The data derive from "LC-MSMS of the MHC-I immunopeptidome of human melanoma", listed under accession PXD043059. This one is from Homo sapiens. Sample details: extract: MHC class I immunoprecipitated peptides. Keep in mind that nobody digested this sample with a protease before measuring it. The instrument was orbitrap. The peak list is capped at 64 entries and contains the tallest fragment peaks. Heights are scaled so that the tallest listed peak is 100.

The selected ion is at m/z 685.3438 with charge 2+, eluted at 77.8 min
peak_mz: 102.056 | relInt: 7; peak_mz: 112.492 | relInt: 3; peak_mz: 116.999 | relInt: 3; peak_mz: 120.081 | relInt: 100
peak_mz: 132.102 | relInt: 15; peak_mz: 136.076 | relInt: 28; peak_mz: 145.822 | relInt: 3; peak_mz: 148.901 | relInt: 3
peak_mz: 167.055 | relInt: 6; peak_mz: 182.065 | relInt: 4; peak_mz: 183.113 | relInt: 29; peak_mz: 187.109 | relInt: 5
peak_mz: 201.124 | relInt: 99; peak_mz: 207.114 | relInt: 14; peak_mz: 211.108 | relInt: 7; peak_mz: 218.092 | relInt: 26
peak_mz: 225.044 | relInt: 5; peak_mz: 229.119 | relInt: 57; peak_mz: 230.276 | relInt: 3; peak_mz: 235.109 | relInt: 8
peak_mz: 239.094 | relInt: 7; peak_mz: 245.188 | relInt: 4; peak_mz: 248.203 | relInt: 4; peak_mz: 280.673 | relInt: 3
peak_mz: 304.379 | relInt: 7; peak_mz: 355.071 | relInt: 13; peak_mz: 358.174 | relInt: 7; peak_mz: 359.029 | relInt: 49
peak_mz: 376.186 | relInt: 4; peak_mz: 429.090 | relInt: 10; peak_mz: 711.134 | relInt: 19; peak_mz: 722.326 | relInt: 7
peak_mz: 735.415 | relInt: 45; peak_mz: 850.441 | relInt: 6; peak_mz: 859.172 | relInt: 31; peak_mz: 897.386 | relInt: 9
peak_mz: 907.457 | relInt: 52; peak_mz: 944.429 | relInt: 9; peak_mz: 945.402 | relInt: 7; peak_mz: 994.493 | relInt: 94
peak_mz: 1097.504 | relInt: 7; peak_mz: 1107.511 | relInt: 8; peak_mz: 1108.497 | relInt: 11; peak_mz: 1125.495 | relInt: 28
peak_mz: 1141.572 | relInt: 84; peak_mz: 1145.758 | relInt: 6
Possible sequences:
1. EVFSGDGRNYLL	99%
Modified residues: none
Monoisotopic mass: 1368.6674 Da
Explained intensity: 71%
From protein: WD repeat and FYVE domain-containing protein 3 (WDFY3, Q8IZQ1)
Taxon: Homo sapiens
Measured neutral mass: 1368.673 Da
Fragment assignments: 120.081 F immonium | 201.124 a2 | 994.493 y9 | 1141.572 y10 | 229.119 b2 | 907.457 y8 | 735.415 y6 | 1125.495 b10 | 136.076 Y immonium | 132.102 y1 | 207.114 int(FS-CO) | 944.429 b9-H2O | 235.109 int(FS) | 945.402 b9-NH3 | 1097.504 a10 | 102.056 a1 | 211.108 b2-H2O | 358.174 b3-H2O | 850.441 y7 | 376.186 b3 | 245.188 y2